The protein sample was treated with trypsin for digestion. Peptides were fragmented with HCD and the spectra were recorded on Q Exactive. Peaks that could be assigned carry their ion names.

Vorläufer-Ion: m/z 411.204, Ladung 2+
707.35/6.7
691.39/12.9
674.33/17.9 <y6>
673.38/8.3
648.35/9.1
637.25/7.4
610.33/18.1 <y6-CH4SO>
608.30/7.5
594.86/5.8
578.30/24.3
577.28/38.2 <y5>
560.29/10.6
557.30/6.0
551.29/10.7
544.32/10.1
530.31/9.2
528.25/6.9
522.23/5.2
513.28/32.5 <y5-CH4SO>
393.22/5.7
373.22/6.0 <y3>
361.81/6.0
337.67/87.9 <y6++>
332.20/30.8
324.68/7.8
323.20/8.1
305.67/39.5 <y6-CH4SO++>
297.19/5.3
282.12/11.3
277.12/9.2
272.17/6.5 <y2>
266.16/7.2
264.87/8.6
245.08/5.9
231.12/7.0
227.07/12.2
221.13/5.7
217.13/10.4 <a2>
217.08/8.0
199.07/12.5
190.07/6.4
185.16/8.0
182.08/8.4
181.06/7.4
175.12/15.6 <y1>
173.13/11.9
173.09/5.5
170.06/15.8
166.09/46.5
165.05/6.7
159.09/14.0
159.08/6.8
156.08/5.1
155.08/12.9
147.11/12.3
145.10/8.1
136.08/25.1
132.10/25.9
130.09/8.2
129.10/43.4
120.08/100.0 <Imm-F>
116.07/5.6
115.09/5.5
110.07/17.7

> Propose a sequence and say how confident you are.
{"FPGM(ox)TPR": "99%"}